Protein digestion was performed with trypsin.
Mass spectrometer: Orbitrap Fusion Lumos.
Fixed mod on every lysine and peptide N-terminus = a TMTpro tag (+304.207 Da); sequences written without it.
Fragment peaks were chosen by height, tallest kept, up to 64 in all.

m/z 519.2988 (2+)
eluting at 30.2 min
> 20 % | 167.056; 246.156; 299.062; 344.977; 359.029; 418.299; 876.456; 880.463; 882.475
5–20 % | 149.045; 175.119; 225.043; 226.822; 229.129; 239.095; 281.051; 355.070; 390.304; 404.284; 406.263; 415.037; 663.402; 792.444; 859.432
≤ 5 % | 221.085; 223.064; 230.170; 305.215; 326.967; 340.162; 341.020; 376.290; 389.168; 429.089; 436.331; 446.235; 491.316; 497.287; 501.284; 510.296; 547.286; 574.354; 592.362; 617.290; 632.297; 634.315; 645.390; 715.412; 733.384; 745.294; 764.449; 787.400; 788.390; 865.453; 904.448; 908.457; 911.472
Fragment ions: 246.156 [y2] | 792.444 [b5] | 175.119 [y1] | 663.402 [b4] | 404.284 [b1] | 229.129 [y2-NH3] | 592.362 [b3] | 305.215 [intact tag] | 634.315 [y6] | 574.354 [b3-H2O] | 764.449 [a5] | 510.296 [prec-H2O 2+] | 491.316 [b2] | 446.235 [y4] | 376.290 [a1] | 645.390 [b4-H2O] | 547.286 [y5] | 617.290 [y6-NH3]
Proposed peptide: VSTAEAR, almost certain, 99%
Modifications: only the fixed ones; Chemical formula: C37[13C]7H77N11[15N]2O15; Mass error: -0.7 ppm; Backbone bonds with an ion: 6 of 6; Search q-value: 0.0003; Measured neutral mass: 1036.583 Da